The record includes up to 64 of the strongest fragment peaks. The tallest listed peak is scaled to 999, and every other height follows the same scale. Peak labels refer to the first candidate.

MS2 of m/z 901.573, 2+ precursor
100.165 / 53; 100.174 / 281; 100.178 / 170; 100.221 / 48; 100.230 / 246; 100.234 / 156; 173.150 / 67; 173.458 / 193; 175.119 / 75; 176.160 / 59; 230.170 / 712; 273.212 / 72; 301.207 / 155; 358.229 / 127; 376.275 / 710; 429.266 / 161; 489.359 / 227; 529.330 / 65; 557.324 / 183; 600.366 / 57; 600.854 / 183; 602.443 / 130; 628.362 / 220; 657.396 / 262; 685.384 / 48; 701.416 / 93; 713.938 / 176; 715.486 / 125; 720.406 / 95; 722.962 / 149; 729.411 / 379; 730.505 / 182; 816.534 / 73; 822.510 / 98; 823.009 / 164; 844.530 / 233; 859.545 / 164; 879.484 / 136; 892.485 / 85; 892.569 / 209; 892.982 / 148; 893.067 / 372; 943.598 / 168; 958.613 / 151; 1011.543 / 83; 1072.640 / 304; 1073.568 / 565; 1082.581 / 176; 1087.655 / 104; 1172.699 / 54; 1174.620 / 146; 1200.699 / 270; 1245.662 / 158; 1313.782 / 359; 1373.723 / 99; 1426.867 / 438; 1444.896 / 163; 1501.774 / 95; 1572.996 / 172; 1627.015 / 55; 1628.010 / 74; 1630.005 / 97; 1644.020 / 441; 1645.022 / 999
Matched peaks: 376.275 (y1 +K(tmt)), 489.359 (y2 +I), 602.443 (y3 +L), 730.505 (y4 +Q), 859.545 (y5 +E), 958.613 (y6 +V), 1087.655 (y7 +E), 722.962 (y8^2 +K(tmt)), 358.229 (b1 +(tmt)-Q), 715.486 (b2 +K(tmt)), 844.530 (b3 +E), 943.598 (b4 +V), 1072.640 (b5 +E), 1200.699 (b6 +Q), 600.854 (b6^2), 1313.782 (b7 +L), 657.396 (b7^2), 1426.867 (b8 +I), 713.938 (b8^2), 816.534 (a3), 1172.699 (a6), 892.569 (prec-18^2), 230.170 (intact tag), 893.067 (prec-18^2 13C)
Best hit: (tmt)-QK(tmt)EVEQLIK(tmt) - confident, 99%
PTMs: a TMT 6/10/11-plex tag on the N-terminus, a TMT 6/10/11-plex tag on K2 and a TMT 6/10/11-plex tag on K9; Elemental formula: C73[13C]12H147N16[15N]3O22; Monoisotopic mass: 1801.1282 Da; Backbone bonds with an ion: 8 of 8; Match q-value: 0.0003; Protein match: Proteasome subunit alpha type-4 (PSMA4, P25789); Taxon: Homo sapiens; Residues the ladder does not order: none

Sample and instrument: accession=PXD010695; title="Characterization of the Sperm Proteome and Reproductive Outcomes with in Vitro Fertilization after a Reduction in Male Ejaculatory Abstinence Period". Origin (species): Homo sapiens. Recorded for this sample: material: sperm from semen; clinical group: normal. Protease for the digest: trypsin. The instrument was Orbitrap Fusion, and the fragmentation method was HCD.